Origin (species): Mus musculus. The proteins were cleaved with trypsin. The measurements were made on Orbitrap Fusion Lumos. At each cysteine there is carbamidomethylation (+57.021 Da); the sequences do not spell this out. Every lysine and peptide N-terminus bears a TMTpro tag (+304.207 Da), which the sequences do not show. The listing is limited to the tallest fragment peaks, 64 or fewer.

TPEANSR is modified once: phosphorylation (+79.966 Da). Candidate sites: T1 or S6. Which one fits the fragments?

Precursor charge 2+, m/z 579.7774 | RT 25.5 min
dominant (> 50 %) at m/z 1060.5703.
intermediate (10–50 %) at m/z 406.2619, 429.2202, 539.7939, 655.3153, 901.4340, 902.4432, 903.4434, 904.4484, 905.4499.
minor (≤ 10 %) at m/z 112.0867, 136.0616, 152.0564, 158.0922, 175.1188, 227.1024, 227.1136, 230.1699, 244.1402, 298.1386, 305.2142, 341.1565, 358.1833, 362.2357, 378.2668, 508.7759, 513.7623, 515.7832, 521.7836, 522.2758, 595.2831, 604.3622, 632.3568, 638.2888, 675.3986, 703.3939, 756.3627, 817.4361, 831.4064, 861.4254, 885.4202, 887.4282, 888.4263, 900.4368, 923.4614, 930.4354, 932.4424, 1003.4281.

The modification resides on S6; written in full, TPEANS(ph)R. b1 at 406.2619, b3 at 632.3568 and b4 at 703.3939 can be matched with the modification on S6, but not with it on T1.

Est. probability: 0.99
Annotation:
- 175.12: y1
- 406.26: b1
- 632.36: b3
- 703.39: b4
- 817.44: b5
- 158.09: y1-NH3
- 244.14: y2-H3PO4
- 358.18: y3-H3PO4
- 429.22: y4-H3PO4
- 655.32: y6-H3PO4
- 378.27: a1
- 604.36: a3
- 675.40: a4
- 112.09: R-NH3 immonium
- 305.21: tag ion